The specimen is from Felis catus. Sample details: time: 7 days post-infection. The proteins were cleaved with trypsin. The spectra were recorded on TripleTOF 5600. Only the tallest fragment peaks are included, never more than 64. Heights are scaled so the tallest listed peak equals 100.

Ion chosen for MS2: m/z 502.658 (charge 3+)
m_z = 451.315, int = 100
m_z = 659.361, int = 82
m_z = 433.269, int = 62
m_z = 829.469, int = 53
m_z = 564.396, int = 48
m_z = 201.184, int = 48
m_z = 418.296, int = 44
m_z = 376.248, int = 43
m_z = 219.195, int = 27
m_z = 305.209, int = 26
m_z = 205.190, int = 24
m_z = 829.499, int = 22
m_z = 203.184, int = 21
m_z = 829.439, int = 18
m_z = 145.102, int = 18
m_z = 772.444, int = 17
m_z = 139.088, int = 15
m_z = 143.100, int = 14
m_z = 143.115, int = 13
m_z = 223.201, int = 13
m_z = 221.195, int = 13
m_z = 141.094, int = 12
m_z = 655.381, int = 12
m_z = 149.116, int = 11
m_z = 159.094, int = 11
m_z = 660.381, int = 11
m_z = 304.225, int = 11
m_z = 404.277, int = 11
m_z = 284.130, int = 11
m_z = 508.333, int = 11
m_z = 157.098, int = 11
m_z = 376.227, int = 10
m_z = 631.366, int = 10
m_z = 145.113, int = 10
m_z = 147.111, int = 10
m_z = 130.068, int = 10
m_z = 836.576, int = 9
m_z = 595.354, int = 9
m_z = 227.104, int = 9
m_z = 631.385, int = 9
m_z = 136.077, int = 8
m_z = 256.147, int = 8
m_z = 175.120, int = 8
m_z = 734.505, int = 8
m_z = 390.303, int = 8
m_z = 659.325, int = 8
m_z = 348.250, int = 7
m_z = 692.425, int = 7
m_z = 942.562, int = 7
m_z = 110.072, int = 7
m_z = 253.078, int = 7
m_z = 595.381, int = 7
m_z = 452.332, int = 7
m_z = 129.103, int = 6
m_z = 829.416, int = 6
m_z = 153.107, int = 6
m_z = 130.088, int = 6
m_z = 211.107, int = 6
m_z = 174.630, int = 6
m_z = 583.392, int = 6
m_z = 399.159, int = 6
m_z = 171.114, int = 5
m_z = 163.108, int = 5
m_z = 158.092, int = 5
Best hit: [iTRAQ8plex]-AGPELGLLK[iTRAQ8plex]
Estimated confidence: highly likely
PTMs: an iTRAQ 8-plex tag on the N-terminus and an iTRAQ 8-plex tag on K9
Formula: C55[13C]14H120N16[15N]2O18
Intensity explained: 43%
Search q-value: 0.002
Protein's organism: Felis catus
Measured neutral mass: 1504.952 Da
Residues whose order the peaks leave open: P3-E4
Fragment matches: cleaved tag = 305.209; a1 = 348.250; b1 = 376.248; b2 = 433.269; y1 = 451.315; y2 = 564.396; a4 = 631.366; b4 = 659.361; y4 = 734.505; b5 = 772.444; b6 = 829.469; b7 = 942.562